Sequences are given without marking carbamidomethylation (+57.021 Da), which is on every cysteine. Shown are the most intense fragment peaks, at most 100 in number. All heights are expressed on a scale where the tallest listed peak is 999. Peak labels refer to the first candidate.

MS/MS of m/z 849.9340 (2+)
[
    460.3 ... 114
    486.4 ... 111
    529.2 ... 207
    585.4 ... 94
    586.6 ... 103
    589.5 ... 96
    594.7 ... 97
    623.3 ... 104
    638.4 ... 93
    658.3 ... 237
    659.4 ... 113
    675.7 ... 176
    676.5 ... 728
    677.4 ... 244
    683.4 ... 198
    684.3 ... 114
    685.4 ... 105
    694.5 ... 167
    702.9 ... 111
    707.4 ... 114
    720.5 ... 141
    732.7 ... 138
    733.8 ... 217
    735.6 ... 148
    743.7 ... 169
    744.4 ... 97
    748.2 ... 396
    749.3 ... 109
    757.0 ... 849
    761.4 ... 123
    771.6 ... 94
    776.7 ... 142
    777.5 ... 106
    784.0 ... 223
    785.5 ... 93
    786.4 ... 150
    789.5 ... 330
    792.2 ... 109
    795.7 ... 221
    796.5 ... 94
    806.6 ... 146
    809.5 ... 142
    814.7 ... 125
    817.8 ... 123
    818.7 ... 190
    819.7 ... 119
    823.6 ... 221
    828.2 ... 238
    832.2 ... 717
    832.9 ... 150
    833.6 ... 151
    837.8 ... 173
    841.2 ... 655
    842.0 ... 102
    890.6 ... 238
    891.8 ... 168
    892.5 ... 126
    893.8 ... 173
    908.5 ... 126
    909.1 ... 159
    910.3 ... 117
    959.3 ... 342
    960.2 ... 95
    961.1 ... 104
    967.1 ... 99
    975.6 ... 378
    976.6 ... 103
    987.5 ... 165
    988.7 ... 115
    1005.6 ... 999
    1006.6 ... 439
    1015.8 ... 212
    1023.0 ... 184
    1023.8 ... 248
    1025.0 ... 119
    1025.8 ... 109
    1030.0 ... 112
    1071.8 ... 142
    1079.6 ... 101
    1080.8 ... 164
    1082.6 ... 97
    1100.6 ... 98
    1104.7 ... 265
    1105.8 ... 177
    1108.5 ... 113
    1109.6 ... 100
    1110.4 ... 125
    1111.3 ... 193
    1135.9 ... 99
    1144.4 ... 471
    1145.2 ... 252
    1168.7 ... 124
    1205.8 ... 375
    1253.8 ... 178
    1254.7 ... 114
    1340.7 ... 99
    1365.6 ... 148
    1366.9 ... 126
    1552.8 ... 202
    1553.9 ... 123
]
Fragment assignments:
y4 460.3
y5 589.5
y6 676.5
y6 iso1 677.4
y12^2+ 683.4
b6 694.5
y13^2+ 757.0
y7 789.5
y14^2+ 806.6
b7 809.5
precursor-18^2+ 841.2
y8 890.6
y8 iso1 891.8
b8-18 892.5
y9 1005.6
y9 iso1 1006.6
y10 1104.7
y10 iso1 1105.8
y11 1205.8
b12 1340.7
y12 1365.6
b14 1552.8
b14 iso1 1553.9
Assignment: SVFCTVDTLSETVIK (high)
Molecular formula: C74H123N17O26S
Calculated monoisotopic mass: 1697.8546 Da
Precursor mass error: -0.7 ppm
Matched intensity: 36%
Backbone bonds with an ion: 13 of 14
Taxon: Bacillus subtilis
Measured neutral mass: 1697.853 Da
Order not shown by the fragments: V13-I14

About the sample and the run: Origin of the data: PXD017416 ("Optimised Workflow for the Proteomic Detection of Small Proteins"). The sample derives from Bacillus subtilis subsp. subtilis str. 168. Conditions of this sample: strain: 168 trp+; material: cells; extract: trypsin digest; method: LTQ Orbitrap Elite, CID. The proteins had been digested by trypsin. The fragmentation method was CID. Fragment masses are of low resolution, good to about 0.5 m/z.